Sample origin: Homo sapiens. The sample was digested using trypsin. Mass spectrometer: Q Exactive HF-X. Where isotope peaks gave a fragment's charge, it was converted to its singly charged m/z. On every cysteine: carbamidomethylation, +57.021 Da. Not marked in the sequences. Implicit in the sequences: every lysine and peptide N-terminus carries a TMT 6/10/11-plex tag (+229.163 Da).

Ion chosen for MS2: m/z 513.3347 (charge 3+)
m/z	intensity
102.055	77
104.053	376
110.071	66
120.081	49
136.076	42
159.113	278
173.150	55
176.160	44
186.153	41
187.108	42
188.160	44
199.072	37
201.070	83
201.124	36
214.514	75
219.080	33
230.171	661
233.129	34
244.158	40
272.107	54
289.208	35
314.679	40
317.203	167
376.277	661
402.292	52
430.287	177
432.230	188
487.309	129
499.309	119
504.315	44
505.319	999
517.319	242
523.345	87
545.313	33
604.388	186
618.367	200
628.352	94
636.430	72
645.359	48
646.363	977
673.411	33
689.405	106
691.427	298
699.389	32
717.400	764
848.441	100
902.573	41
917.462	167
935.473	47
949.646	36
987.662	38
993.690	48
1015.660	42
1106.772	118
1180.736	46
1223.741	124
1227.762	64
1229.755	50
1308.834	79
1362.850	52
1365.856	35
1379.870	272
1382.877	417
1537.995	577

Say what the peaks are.
120.081 is imm F, 230.171 is tag ion, 289.208 is a1, 317.203 is b1, 376.277 is y1, 432.230 is b2, 517.319 is a3, 523.345 is y2, 545.313 is b3, 636.430 is y3, 902.573 is b4, 987.662 is a5, 993.690 is y4, 1015.660 is b5, 1106.772 is y5, 1537.995 is p

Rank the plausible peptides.
SDIKLFK (0.99)

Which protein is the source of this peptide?
Serine palmitoyltransferase 1 (SPTLC1, O15269), residues 204 to 210.

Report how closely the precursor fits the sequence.
Referenced to the computed m/z of 513.3355, the error is -1.6 ppm.

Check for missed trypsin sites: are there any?
The number of missed sites is 1: after K4.